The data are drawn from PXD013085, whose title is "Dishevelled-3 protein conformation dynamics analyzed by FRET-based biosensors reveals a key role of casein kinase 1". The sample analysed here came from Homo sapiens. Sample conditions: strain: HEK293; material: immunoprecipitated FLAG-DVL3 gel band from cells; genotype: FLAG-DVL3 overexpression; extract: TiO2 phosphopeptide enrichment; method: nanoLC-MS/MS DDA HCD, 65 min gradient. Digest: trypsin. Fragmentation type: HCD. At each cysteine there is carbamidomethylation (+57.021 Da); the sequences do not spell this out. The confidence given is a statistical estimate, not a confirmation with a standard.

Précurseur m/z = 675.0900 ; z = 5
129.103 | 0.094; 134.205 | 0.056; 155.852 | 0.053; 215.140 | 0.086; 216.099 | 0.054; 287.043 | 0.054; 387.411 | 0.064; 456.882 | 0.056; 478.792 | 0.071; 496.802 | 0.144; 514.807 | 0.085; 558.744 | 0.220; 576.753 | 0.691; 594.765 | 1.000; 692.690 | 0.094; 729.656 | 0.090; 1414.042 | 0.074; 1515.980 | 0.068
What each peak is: none made
Ranked matches: unassigned
Observed mass: 3370.414 Da